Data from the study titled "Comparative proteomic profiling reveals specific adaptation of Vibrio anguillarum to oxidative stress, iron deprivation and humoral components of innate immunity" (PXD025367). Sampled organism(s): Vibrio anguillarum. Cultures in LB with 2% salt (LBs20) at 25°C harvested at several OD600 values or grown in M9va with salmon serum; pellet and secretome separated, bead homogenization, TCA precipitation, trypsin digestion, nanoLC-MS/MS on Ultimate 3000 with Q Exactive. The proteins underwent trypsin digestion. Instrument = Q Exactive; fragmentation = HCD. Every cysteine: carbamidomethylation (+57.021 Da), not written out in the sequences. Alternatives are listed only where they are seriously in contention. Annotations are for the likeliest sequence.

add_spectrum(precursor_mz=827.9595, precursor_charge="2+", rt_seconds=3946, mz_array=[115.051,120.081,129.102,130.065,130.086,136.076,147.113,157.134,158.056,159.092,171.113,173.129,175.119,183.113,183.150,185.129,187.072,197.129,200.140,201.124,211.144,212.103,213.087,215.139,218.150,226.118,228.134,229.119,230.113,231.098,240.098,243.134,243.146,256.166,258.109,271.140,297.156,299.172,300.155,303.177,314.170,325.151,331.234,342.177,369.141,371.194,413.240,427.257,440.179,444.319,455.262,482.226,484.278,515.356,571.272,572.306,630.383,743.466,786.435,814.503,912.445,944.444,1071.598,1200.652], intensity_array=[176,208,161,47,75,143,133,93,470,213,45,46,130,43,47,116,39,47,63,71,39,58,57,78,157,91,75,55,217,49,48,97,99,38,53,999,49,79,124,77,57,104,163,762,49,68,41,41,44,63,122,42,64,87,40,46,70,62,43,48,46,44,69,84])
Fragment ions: {"147.113": "y1", "218.150": "y2", "331.234": "y3", "444.319": "y4", "515.356": "y5", "630.383": "y6", "743.466": "y7", "814.503": "y8", "1071.598": "y10", "1200.652": "y11", "158.056": "b1", "271.140": "b2", "342.177": "b3", "455.262": "b4", "912.445": "b8", "129.102": "y1-H2O", "130.086": "y1-NH3", "200.140": "y2-H2O", "201.124": "y2-NH3", "325.151": "b3-NH3", "243.146": "a2", "157.134": "internal LA-CO", "185.129": "internal LA", "187.072": "internal DA", "215.139": "internal LE-CO", "229.119": "internal ID", "230.113": "internal EQ-CO", "240.098": "internal EQ-H2O", "243.134": "internal LE", "258.109": "internal EQ", "300.155": "internal AID", "314.170": "internal ALE", "371.194": "internal AIDA", "413.240": "internal IDAI", "427.257": "internal LALE"}
Putative peptide: [Carbamyl]-NLALEEQAIDAIIAK, high, 90%
Mods: carbamylation on the N-terminus
Elemental formula: C72H123N19O25
Monoisotopic mass: 1653.8938 Da
Precursor mass error: +6.5 ppm
Share of listed intensity explained: 70%
Bond coverage: 13 of 14
Source protein: Trigger factor (tig, A0A191W2Z4)
Location: 400-414
Protein's organism: Vibrio anguillarum
Order not fixed by the main ion series: E6-Q7